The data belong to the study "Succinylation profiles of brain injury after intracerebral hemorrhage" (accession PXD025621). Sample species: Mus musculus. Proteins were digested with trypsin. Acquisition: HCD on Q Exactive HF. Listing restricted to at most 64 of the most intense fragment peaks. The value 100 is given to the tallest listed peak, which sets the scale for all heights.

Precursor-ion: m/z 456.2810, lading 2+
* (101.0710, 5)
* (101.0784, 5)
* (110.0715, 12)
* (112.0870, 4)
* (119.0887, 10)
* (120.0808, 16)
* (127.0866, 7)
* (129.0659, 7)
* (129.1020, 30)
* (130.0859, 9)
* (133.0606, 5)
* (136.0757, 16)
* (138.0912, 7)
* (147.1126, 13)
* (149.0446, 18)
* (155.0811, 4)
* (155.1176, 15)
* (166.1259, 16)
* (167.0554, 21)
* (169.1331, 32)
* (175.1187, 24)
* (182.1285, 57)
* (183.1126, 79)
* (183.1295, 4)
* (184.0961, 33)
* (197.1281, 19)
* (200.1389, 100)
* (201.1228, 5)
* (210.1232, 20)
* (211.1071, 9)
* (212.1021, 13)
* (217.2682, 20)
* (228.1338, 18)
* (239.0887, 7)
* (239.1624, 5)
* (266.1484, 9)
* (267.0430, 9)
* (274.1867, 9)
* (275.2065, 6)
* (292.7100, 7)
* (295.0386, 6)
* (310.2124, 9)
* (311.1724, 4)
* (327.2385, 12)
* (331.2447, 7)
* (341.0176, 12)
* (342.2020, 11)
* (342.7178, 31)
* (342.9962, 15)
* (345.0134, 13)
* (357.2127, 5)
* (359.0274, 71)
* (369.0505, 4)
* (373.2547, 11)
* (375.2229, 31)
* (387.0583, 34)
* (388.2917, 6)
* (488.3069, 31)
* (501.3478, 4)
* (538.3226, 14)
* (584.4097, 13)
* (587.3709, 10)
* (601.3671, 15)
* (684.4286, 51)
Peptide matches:
#1 QVPVLK[+100.0160]K | very high
Modifications: succinylation on K6; Formula: C42H74N10O12; Precursor mass error: -1.4 ppm; Share of listed intensity explained: 34%; Species: Mus musculus; Precursor neutral mass: 910.547 Da; Stretches of unproven order: Q1-V2
Ion assignments: 101.0710 = a(1), 129.1020 = y(1)-H2O, 130.0859 = y(1)-NH3, 147.1126 = y(1), 200.1389 = a(2), 210.1232 = b(2)-H2O, 211.1071 = b(2)-NH3, 228.1338 = b(2), 310.2124 = int PVL, 342.7178 = y(5)++, 357.2127 = y(2)-H2O, 375.2229 = y(2), 488.3069 = y(3), 538.3226 = int PVLK[+100.0160], 587.3709 = y(4), 684.4286 = y(5)